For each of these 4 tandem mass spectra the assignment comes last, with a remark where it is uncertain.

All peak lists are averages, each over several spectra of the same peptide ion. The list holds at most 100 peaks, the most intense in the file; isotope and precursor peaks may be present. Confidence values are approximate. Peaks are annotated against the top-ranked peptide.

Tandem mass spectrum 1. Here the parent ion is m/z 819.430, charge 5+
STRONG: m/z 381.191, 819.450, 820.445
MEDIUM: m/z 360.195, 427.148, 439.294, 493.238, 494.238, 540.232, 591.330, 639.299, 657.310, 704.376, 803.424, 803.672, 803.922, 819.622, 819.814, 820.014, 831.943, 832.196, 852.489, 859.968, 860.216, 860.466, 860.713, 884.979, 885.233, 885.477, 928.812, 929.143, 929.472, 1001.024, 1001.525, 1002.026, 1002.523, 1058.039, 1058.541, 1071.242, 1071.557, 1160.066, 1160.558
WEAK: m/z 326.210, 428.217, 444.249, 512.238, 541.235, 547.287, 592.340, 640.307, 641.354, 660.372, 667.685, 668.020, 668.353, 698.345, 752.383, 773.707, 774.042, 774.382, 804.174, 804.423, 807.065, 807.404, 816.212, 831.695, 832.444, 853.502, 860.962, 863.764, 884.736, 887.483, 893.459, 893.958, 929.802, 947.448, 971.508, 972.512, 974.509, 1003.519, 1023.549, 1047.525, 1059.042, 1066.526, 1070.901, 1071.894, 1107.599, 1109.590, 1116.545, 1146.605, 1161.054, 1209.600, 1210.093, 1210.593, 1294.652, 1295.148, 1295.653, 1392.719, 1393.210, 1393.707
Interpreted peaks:
* 427.148 = b4-18
* 444.249 = y7^2
* 540.232 = b5-18
* 541.235 = b5-18+i
* 639.299 = b6-18
* 640.307 = b6-18+i
* 641.354 = y5
* 657.310 = b6
* 752.383 = b7-18
* 773.707 = y20^3
* 774.042 = y20^3+i
* 774.382 = y20^3+2i
* 887.483 = y7
* 893.459 = y15^2
* 893.958 = y15^2+i
* 928.812 = y25^3
* 929.143 = y25^3+i
* 929.472 = y25^3+2i
* 929.802 = y25^3+3i
* 971.508 = y26^3
* 1070.901 = y29^3
* 1071.242 = y29^3+i
* 1116.545 = y19^2
* 1160.066 = y20^2
* 1160.558 = y20^2+i
* 1161.054 = y20^2+2i
* 1209.600 = y21^2
* 1210.093 = y21^2+i
* 1210.593 = y21^2+2i
* 1294.652 = y23^2
* 1295.148 = y23^2+i
* 1295.653 = y23^2+2i
* 1392.719 = y25^2
* 1393.210 = y25^2+i
* 1393.707 = y25^2+2i
First choice: EAEDLVLIALNKPVGIVSTTEDGERDNIVDFVNHSKR (90%)
Modified residues: none | Formula: C177H290N50O61 | Cleavages seen: 11 of 36 | Protein: Dual-specificity RNA pseudouridine synthase RluF (rluF, P32684) | Protein positions: 63-99

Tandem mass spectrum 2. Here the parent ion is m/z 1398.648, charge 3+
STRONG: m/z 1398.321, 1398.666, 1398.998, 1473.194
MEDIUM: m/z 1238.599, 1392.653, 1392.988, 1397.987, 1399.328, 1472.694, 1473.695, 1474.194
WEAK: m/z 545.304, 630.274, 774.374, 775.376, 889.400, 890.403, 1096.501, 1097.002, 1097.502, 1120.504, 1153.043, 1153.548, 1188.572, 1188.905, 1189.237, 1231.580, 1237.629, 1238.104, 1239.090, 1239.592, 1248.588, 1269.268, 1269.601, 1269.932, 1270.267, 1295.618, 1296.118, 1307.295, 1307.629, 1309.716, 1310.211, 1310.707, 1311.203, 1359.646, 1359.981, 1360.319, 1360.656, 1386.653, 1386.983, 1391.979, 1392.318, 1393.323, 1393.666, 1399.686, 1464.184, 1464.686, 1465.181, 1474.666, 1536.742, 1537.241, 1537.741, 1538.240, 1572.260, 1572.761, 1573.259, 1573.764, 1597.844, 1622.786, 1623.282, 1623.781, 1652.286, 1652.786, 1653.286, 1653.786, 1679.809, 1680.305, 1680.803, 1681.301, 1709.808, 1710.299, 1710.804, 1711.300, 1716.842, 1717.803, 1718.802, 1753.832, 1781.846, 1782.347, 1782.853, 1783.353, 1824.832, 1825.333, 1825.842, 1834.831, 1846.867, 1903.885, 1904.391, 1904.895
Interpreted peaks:
* 545.304 = y4
* 774.374 = y6
* 775.376 = y6+i
* 889.400 = y7
* 890.403 = y7+i
* 1096.501 = y20^2
* 1097.002 = y20^2+i
* 1097.502 = y20^2+2i
* 1153.043 = y21^2
* 1153.548 = y21^2+i
* 1238.104 = y23^2
* 1238.599 = y23^2+i
* 1239.090 = y23^2+2i
* 1239.592 = y23^2+3i
* 1295.618 = y24^2
* 1296.118 = y24^2+i
* 1307.629 = y36^3
* 1360.319 = y38^3
* 1360.656 = y38^3+i
* 1398.666 = precursor^3
* 1398.998 = precursor^3+i
* 1399.328 = precursor^3+2i
* 1472.694 = y27^2
* 1473.194 = y27^2+i
* 1473.695 = y27^2+2i
* 1474.194 = y27^2+3i
* 1536.742 = y28^2
* 1537.241 = y28^2+i
* 1537.741 = y28^2+2i
* 1538.240 = y28^2+3i
* 1572.260 = y29^2
* 1572.761 = y29^2+i
* 1573.259 = y29^2+2i
* 1573.764 = y29^2+3i
* 1622.786 = y30^2
* 1623.282 = y30^2+i
* 1623.781 = y30^2+2i
* 1753.832 = y32^2
* 1834.831 = y17
* 1846.867 = y34^2
First choice: DSAIN[+0.9840]EGFN[+0.9840]TAKPWADAVISNRPFAGNTGSVDDNDEIQR (90%)
Modified residues: deamidation on N5 and deamidation on N9 | Formula: C178H269N51O67 | Cleavages seen: 16 of 38 | Protein: Putative acyl-CoA thioester hydrolase YbhC (ybhC, P46130) | Protein positions: 361-399

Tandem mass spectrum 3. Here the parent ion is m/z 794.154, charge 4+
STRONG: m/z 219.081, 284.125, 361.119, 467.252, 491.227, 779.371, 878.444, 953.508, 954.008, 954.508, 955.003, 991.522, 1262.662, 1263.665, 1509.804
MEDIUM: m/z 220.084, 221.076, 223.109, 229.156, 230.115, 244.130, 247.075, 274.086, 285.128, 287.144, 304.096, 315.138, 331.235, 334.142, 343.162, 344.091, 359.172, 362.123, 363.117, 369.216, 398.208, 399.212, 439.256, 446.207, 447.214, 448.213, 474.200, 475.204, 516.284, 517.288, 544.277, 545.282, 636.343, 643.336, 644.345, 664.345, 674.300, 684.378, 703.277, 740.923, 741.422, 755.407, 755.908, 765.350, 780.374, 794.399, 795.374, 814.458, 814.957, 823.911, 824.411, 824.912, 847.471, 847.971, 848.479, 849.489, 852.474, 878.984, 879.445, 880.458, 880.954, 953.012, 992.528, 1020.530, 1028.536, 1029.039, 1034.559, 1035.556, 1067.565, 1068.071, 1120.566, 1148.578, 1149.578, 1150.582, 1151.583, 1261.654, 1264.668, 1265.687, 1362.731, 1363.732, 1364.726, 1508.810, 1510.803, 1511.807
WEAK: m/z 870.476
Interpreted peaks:
* 331.235 = y3
* 847.471 = y7
* 848.479 = y7+i
* 849.489 = y7+2i
* 878.444 = b9-18
* 879.445 = b9-18+i
* 880.458 = b9-18+2i
* 1028.536 = y19-18^2
* 1029.039 = y19-18^2+i
* 1148.578 = y10
* 1261.654 = y11
First choice: E[-18.0106]NSLGGIKDM[+15.9949]GGLPDALFVIDADHEHIAIK (60%)

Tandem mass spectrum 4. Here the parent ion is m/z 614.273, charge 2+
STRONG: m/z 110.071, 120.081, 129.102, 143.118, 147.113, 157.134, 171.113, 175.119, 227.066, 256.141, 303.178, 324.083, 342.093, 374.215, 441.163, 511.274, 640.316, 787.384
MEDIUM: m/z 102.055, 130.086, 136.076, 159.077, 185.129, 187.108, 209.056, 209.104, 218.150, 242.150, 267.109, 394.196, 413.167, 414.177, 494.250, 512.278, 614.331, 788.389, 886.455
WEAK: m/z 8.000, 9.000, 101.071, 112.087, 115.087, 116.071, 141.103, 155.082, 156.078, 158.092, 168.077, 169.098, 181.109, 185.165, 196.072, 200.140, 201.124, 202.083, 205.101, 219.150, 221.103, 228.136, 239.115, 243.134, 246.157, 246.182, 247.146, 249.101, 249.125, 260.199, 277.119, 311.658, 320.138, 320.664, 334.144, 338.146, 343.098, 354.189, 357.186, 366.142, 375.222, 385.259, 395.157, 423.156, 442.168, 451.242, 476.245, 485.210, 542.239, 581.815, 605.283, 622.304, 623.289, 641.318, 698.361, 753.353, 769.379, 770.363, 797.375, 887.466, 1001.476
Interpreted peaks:
* 102.055 = imm E
* 110.071 = imm H
* 112.087 = imm R-17
* 120.081 = imm F
* 158.092 = y1-17
* 175.119 = y1
* 181.109 = internal HA-28
* 209.056 = b2-18
* 209.104 = internal HA
* 219.150 = internal VF-28
* 227.066 = b2
* 239.115 = internal EH-28
* 246.157 = y2
* 247.146 = internal VF
* 249.101 = internal EH-18
* 249.125 = internal FE-28
* 256.141 = y5^2
* 267.109 = internal EH
* 277.119 = internal FE
* 303.178 = y3
* 311.658 = y6-18^2
* 320.138 = internal EHA-18
* 320.664 = y6^2
* 324.083 = b3-18
* 338.146 = internal EHA
* 342.093 = b3
* 343.098 = b3+i
* 357.186 = y4-17
* 374.215 = y4
* 375.222 = y4+i
* 394.196 = y7^2
* 413.167 = a4
* 414.177 = internal FEH
* 423.156 = b4-18
* 441.163 = b4
* 442.168 = b4+i
* 485.210 = internal FEHA
* 494.250 = y5-17
* 511.274 = y5
* 512.278 = y5+i
* 622.304 = y6-18
* 623.289 = y6-17
* 640.316 = y6
* 641.318 = y6+i
* 769.379 = y7-18
* 770.363 = y7-17
* 787.384 = y7
* 788.389 = y7+i
* 886.455 = y8
* 887.466 = y8+i
* 1001.476 = y9
First choice: E[-18.0106]N[+0.9840]DVFEHAGAR (99%)
Modified residues: cyclisation to pyroglutamate on E1 and deamidation on N2 | Formula: C52H74N16O19 | Cleavages seen: 9 of 10 | Protein: Fe(3+) dicitrate transport protein FecA (fecA, P13036) | Protein positions: 127-137

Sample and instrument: The origin of the sample is Escherichia coli. Fragment ions were generated by HCD.